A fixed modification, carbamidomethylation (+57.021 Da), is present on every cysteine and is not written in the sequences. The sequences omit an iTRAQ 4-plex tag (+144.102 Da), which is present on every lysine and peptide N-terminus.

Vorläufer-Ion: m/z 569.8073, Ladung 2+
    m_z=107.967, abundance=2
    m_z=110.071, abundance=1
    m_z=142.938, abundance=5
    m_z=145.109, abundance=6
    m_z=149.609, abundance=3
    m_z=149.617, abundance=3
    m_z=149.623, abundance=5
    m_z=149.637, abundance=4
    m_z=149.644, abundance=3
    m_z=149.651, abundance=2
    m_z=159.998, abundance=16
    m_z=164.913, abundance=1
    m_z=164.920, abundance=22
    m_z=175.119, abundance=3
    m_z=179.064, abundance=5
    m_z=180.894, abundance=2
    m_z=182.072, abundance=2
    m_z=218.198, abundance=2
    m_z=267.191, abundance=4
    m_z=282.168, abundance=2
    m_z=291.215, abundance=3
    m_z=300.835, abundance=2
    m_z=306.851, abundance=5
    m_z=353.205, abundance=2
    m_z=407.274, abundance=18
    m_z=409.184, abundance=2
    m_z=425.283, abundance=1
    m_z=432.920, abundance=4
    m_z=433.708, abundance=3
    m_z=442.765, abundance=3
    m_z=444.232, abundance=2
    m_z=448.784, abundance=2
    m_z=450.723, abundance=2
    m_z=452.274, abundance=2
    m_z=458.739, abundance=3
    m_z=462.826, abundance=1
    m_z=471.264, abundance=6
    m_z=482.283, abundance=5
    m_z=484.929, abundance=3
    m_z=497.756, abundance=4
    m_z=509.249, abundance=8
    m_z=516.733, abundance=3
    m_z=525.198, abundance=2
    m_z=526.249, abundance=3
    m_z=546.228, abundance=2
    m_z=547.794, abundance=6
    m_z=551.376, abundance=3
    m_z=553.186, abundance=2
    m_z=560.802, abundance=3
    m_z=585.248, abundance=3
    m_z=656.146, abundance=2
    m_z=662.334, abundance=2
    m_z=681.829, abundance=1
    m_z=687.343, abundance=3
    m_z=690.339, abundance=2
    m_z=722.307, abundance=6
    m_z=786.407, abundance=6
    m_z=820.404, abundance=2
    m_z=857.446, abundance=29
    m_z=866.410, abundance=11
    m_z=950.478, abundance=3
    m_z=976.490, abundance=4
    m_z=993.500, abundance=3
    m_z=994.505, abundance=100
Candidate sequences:
- HAVSEGTK with a sodium ion in place of a proton (+21.982 Da) (unlocalised) (40%)
- other (60%)
Measured neutral mass: 1137.600 Da
Assignments:
110.071,imm(H)
145.109,tag ion
282.168,b1
291.215,y1
353.205,b2
452.274,b3
560.802,precursor-H2O^2
687.343,y5
786.407,y6
857.446,y7

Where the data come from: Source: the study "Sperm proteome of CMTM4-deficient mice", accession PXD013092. Species: Mus musculus. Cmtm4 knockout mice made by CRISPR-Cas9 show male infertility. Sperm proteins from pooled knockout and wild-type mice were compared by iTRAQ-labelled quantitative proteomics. Sample details: material: sperm; itraq mix: Cmtm4 knockout and wild type. Digest: trypsin. MS/MS acquired on Q Exactive.